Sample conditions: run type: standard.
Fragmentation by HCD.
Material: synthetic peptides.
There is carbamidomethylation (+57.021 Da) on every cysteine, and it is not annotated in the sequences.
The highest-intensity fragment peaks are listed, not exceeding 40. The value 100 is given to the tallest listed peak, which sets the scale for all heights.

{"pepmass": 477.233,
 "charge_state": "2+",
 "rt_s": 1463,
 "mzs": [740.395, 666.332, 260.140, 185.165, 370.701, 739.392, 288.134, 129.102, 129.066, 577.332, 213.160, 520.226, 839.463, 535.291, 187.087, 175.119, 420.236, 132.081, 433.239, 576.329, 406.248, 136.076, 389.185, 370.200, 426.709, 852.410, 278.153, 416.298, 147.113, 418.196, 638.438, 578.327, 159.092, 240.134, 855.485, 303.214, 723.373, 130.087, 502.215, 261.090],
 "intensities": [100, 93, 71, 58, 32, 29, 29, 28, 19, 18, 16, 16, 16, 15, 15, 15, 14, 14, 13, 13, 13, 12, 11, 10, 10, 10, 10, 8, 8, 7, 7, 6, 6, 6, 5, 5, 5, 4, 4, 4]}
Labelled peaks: y(1)-H2O+ at 129.102 | y(1)-NH3+ at 130.087 | y(1)+ at 147.113 | imm(W) at 159.092 | a(2)+ at 260.140 | y(2)+ at 278.153 | b(2)+ at 288.134 | internal MEK at 389.185 | y(3)+ at 406.248 | y(6)-NH3++ at 418.196 | y(6)++ at 426.709 | internal MEKM at 520.226 | y(4)+ at 535.291 | y(5)+ at 666.332 | y(6)+ at 852.410
Interpretation: TWMEKMK, 99%
Chemical formula: C42H68N10O11S2
Monoisotopic mass: 952.4510 Da
Bond coverage: 6 of 6
Order not shown by the fragments: none